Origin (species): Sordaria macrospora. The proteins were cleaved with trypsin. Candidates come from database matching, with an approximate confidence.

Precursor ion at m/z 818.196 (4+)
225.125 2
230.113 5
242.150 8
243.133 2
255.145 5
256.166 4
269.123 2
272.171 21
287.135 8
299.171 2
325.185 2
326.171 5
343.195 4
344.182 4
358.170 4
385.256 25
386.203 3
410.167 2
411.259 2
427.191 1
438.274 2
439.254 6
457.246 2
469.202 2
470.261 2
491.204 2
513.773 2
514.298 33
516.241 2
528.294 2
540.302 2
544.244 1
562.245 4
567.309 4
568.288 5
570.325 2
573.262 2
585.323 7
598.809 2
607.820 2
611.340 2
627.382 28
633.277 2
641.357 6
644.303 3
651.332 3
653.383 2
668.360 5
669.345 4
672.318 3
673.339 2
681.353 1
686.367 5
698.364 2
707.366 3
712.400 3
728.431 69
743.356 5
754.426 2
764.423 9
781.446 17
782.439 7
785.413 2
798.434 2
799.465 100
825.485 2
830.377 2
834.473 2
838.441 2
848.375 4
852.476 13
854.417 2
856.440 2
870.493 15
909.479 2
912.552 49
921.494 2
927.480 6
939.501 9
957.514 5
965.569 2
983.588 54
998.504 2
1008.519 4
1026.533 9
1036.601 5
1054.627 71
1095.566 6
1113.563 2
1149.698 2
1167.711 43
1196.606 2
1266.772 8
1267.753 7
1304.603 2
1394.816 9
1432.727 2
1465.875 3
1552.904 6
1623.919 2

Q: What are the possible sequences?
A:
1) QLTLETLASSSTQASQASAQVIAAIATIELPR, probability 99%

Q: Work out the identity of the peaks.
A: b2-17 (225.125), internal-TQ (230.113), b2 (242.150), internal-LE (243.133), y2-17 (255.145), internal-IAA (256.166), internal-QAS-18 (269.123), y2 (272.171), internal-QAS (287.135), internal-AQV (299.171), b3-18 (325.185), b3-17 (326.171), b3 (343.195), internal-TLE (344.182), internal-ASQA (358.170), y3 (385.256), internal-SAQV (386.203), b4-18 (438.274), b4-17 (439.254), y4 (514.298), b5-18 (567.309), b5 (585.323), y5 (627.382), b6-18 (668.360), b6-17 (669.345), b6 (686.367), y6 (728.431), b7-18 (781.446), b7 (799.465), b8-18 (852.476), b8 (870.493), y8 (912.552), b9 (957.514), y9-18 (965.569), y9 (983.588), y10 (1054.627), y11-18 (1149.698), y11 (1167.711), y12 (1266.772), y14 (1465.875), y15 (1552.904)

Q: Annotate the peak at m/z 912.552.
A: The ion y8 accounts for m/z 912.552: the last 8 residues (IATIELPR), charge 1+.

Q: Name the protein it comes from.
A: Importin-95 (SMACR_05454, A0A8S8ZI08), residues 98 to 129.

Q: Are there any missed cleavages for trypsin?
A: None were missed.